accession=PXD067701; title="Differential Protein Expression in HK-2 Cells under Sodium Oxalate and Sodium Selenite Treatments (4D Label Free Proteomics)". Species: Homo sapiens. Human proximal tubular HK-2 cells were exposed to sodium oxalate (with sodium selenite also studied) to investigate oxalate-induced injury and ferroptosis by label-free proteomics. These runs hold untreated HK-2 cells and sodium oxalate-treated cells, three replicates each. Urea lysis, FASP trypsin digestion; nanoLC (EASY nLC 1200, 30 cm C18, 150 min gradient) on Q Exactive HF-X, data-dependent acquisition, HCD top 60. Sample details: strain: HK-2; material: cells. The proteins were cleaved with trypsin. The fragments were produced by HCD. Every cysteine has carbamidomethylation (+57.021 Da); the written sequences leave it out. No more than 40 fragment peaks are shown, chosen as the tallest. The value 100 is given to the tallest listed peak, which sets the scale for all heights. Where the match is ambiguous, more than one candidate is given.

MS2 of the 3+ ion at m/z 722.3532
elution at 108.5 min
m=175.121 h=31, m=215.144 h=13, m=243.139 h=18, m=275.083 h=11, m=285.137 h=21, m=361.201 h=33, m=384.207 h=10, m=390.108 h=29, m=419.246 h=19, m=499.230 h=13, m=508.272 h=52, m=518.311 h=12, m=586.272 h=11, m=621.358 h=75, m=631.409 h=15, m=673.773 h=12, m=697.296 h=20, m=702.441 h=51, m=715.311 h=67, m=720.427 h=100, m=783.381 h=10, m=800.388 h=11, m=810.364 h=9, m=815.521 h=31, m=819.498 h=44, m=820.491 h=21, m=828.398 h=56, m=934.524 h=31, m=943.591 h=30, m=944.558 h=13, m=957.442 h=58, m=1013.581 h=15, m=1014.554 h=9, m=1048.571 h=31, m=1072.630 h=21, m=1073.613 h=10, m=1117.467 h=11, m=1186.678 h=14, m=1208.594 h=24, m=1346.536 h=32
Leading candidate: HFVDSELECNDVVLFWR, firm, 99%
Elemental formula: C98H141N25O29S
Error: +15.2 ppm
Explained intensity: 69%
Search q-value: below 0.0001
From protein: Dynamin-like GTPase OPA1, mitochondrial (OPA1, O60313)
Position in protein: 866-882
Measured neutral mass: 2164.038 Da
Residues the ladder does not order: H1-F2
Fragment ions:
| m/z | ion |
|---|---|
| 175.121 | y1 +R |
| 361.201 | y2 +W |
| 508.272 | y3 +F |
| 621.358 | y4 +L |
| 720.427 | y5 +V |
| 819.498 | y6 +V |
| 934.524 | y7 +D |
| 1048.571 | y8 +N |
| 1208.594 | y9 +C |
| 285.137 | b2 +HF |
| 384.207 | b3 +V |
| 499.230 | b4 +D |
| 586.272 | b5 +S |
| 715.311 | b6 +E |
| 828.398 | b7 +L |
| 957.442 | b8 +E |
| 1117.467 | b9 +C |
| 1346.536 | b11 +ND |
| 673.773 | b11^2 |
| 697.296 | b6-H2O |
| 243.139 | EL internal |
| 275.083 | CN internal |